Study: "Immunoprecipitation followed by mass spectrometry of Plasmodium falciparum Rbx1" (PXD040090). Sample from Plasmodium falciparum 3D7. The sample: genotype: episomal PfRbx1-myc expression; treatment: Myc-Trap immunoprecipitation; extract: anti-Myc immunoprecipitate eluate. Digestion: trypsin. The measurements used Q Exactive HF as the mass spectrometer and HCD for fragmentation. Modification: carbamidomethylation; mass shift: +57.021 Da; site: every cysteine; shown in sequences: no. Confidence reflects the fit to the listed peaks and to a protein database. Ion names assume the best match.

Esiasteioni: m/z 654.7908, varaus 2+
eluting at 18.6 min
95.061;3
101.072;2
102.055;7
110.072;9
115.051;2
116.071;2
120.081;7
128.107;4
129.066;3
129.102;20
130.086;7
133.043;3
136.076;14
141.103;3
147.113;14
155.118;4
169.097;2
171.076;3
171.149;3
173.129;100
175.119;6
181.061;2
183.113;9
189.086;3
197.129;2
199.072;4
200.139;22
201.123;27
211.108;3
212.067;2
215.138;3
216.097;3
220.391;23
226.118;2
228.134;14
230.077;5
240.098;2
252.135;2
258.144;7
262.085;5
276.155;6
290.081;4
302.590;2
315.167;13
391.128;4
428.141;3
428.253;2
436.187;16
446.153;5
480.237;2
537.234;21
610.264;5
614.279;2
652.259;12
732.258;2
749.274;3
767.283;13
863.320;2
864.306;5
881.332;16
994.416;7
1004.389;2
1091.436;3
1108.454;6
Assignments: 173.129 a2 | 201.123 b2 | 200.139 internal LN-CO | 537.234 y4 | 129.102 y1-H2O | 881.332 y7 | 436.187 y3 | 147.113 y1 | 228.134 internal LN | 767.283 y6 | 315.167 b3 | 652.259 y5 | 183.113 b2-H2O | 102.055 imm(E) | 994.416 y8 | 258.144 y2-H2O | 130.086 y1-NH3 | 276.155 y2 | 1108.454 y9 | 864.306 y7-NH3 | 446.153 internal NDDT | 230.077 internal ND | 262.085 internal TC | 290.081 internal CE | 391.128 internal TCE | 1091.436 y9-NH3 | 133.043 imm(C(cam)) | 749.274 y6-H2O | 863.320 y7-H2O | 428.253 b4
Leading candidate: SLNLNDDTCEK
Reliability: near certain, 99%
Molecular formula: C51H85N15O23S
Precursor mass error: +0.5 ppm
Intensity explained: 73%
Cleavages seen: 9 of 10
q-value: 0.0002
Species: Plasmodium falciparum
Precursor neutral mass: 1307.567 Da
Order not shown by the fragments: S1-L2